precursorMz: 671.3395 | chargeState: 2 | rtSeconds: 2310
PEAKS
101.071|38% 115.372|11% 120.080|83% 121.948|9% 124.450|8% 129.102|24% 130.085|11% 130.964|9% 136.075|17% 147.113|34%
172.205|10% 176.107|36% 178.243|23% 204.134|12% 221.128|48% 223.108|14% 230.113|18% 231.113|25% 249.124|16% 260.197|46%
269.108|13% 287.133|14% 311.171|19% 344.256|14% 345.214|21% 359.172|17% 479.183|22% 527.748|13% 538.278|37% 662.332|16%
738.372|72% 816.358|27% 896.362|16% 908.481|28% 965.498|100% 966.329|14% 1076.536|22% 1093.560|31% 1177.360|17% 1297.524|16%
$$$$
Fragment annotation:
mz,ion
965.498,y9
120.080,imm(F)
738.372,y6
221.128,a2
260.197,y2
101.071,imm(Q)
538.278,y10-18^2+
147.113,y1
1093.560,y10
908.481,y8
231.113,b2-18
129.102,y1-18
479.183,internal SM(+31.99)LD
1076.536,y10-17
230.113,internal TQ
359.172,b3-18
249.124,b2
662.332,parent-18^2+
287.133,internal TQG
130.085,y1-17
Peptide candidates:
#1 FTQGGLSM(+31.99)LDIK (85%)
Calculated monoisotopic mass: 1340.6646 Da
Backbone bonds with an ion: 6 of 11
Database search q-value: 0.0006

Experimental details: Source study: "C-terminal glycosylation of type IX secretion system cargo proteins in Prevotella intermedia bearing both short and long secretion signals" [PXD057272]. The sample is from Prevotella intermedia ATCC 25611 = DSM 20706. Sample conditions: strain: ATCC 25611; medium: brain-heart infusion and tryptic soy broth with hemin, vitamin K and cysteine; time: 24 h growth. Protease used: trypsin. Acquired on Orbitrap Fusion Lumos.